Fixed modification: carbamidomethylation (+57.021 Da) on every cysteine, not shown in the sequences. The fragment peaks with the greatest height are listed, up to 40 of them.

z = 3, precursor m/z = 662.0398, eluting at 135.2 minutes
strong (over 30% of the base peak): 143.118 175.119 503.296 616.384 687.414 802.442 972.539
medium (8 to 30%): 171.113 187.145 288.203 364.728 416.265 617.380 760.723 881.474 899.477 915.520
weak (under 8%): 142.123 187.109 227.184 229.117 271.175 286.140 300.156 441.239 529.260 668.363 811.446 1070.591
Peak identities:
143.12: int. GL-CO
171.11: int. GL
175.12: y_1
187.11: int. VS
187.15: a_2
229.12: int. ID
271.18: y_2-NH3
286.14: int. GID
288.20: y_2
300.16: int. EGL
416.27: y_3
503.30: y_4
529.26: b_6
616.38: y_5
687.41: y_6
802.44: y_7
881.47: b_10-H2O
899.48: b_10
915.52: y_8
972.54: y_9
Proposed sequence: LTGAEGLVSALGIDALSQLR
Reliability: 99%
Modified residues: none; Formula: C86H150N24O29; Mass error: -1.3 ppm; Explained intensity: 88%; Cleavages seen: 11 of 19; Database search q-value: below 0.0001; Taxon: Paracoccus denitrificans

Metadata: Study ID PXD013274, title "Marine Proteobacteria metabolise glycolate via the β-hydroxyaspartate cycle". Taxon: Paracoccus denitrificans PD1222. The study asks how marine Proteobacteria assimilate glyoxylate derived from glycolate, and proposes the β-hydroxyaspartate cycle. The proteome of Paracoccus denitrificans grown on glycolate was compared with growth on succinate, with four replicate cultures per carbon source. Mid-exponential cells in minimal medium with succinate or glycolate; SDS lysis with heat and sonication, TCEP reduction, iodoacetamide alkylation, SP3 cleanup, trypsin digestion, C18 desalting; LC-MS/MS on Q Exactive. Sample conditions: strain: PD1222; material: cells; time: mid-exponential phase; extract: SDS lysate, tryptic peptides (SP3). The peptides result from digestion with trypsin. The spectra were recorded on Q Exactive.